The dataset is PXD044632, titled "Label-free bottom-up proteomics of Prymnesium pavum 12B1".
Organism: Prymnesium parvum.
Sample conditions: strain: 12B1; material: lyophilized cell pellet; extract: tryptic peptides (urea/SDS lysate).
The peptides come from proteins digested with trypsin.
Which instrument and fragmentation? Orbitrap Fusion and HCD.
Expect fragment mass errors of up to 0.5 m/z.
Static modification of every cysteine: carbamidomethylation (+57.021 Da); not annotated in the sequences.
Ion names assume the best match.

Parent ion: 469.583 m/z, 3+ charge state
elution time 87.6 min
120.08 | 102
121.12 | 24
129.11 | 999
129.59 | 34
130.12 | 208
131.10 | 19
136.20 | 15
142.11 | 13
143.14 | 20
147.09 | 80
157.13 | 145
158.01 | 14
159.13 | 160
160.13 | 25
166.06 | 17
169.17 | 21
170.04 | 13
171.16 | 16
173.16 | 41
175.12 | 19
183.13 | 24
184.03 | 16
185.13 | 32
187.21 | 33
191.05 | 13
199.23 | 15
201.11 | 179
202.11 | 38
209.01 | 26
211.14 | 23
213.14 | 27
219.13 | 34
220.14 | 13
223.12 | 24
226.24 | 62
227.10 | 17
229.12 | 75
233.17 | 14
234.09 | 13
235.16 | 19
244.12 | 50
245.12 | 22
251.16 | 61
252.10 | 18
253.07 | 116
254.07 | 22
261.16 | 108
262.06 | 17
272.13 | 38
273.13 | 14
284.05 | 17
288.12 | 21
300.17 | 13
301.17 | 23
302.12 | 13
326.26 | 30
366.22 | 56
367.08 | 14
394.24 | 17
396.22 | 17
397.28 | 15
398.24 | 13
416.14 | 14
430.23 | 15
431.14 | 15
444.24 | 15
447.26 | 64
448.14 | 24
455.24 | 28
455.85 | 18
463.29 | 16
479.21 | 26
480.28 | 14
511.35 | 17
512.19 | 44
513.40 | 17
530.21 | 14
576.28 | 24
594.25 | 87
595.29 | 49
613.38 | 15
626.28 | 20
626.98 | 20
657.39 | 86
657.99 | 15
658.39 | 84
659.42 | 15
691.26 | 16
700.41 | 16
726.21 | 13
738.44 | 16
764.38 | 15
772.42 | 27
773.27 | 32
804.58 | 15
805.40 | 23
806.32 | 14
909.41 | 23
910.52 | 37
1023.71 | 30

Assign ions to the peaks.
147.09 is y1, 261.16 is y2, 447.26 is y3, 657.39 is y5, 772.42 is y6, 909.41 is y7, 455.24 is y7²⁺, 157.13 is b2, 272.13 is b3, 129.11 is a2 or y1-H2O, 159.13 is imm. W, 448.14 is y3 isotope

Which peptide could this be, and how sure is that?
GVDILHDPLWNK
Assignment confidence: high, 99%

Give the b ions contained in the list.
b2 and b3.